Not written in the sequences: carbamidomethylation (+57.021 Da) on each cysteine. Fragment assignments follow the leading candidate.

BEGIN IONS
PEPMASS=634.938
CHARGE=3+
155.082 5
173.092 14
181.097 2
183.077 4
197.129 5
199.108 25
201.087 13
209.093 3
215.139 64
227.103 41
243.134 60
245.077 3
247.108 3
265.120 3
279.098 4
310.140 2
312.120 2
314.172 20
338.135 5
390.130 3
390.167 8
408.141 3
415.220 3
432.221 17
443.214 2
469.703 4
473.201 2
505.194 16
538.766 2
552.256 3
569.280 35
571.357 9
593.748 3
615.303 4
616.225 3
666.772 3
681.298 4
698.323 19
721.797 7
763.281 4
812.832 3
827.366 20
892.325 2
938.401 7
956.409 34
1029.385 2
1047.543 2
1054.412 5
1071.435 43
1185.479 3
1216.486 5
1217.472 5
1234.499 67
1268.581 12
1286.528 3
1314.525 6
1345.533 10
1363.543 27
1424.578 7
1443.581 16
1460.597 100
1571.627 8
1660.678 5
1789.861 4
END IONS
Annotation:
mz,ion
173.09,int EA-CO
183.08,int EA-H2O
199.11,int EP-CO
201.09,int EA
209.09,int EP-H2O
215.14,a2
227.10,int EP
243.13,b2
245.08,int DE
279.10,int YD
314.17,b3
390.13,int EYD-H2O
390.17,int PEY
408.14,int EYD
415.22,a4
432.22,y3
443.21,b4
469.70,y7-H2O^2
505.19,int PEYD
552.26,y4-NH3
569.28,y4
681.30,y5-NH3
698.32,y5
721.80,y11-H2O^2
763.28,int PEYDEE
827.37,y6
938.40,y7-H2O
956.41,y7
1054.41,y8-NH3
1071.44,y8
1216.49,y9-H2O
1217.47,y9-NH3
1234.50,y9
1345.53,y10-H2O
1363.54,y10
1443.58,y11-NH3
1460.60,y11
1571.63,y12-H2O
1660.68,y13
Candidates, best first:
  LEAEPEYDEEEHREQ (99%)
Theoretical neutral mass: 1901.7915 Da
Share of listed intensity explained: 88%
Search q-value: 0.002
Taxon: Caenorhabditis elegans
Neutral mass: 1901.792 Da

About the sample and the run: The sample was obtained from Caenorhabditis elegans. Sample details: strain: syp-4::ha(ie29); gfp::cosa-1(meIs8); genotype: HA-tagged SYP-4, GFP-tagged COSA-1; material: meiotic nuclei from germline; time: young adult (48 hours after L1); medium: peptone-enriched nematode growth medium with E. coli OP50; treatment: bait: anti-HA antibody (SYP-4::HA); extract: anti-HA immunoprecipitation, in-gel digestion. Peptides were produced with chymotrypsin as the protease.